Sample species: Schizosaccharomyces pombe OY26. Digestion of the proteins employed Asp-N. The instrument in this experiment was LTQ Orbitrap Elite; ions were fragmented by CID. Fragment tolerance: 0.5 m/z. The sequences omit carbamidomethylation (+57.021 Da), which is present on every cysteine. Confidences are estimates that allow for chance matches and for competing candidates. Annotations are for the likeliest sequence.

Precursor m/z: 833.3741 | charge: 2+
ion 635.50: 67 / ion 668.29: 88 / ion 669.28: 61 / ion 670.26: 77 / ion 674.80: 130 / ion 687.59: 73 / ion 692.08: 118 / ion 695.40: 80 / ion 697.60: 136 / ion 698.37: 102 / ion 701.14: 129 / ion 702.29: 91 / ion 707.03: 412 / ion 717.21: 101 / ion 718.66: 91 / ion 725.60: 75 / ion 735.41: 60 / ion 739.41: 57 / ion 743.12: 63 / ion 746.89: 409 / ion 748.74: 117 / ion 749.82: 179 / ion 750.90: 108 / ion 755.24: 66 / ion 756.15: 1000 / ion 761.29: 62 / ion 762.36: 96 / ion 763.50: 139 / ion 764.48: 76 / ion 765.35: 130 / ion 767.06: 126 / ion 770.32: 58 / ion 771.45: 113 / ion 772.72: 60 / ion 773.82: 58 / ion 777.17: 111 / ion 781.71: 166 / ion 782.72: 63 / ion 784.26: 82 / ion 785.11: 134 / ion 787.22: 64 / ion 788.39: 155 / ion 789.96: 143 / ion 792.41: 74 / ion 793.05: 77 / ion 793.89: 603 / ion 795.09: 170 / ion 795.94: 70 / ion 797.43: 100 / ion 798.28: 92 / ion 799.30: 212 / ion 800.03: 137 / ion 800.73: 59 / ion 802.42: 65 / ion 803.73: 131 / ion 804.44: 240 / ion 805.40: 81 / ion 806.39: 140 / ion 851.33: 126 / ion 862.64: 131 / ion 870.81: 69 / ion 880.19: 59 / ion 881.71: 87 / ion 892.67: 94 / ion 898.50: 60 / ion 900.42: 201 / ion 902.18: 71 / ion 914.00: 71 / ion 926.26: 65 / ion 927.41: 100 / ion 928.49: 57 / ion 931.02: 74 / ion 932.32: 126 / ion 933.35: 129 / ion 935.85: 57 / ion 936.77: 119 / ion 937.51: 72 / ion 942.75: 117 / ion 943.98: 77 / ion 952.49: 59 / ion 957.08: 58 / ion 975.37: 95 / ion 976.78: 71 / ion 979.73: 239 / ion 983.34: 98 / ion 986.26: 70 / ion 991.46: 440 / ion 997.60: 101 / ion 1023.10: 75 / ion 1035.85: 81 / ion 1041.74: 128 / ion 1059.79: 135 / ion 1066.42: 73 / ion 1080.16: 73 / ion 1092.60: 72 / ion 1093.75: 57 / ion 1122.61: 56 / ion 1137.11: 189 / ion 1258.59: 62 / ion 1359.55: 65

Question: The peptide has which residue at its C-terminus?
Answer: Cysteine, written C.

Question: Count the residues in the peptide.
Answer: It contains 14 residues.

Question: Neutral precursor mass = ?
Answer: 1664.734 Da, calculated as (m/z − 1.00728) × 2.

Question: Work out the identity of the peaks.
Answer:
y5 635.50
y9 1092.60
b11 1258.59
b12 +T 1359.55
b6-NH3 670.26
y9 M+1 1093.75

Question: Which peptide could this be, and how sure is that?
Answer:
#1 DQNSELSQENLTKC (near certain)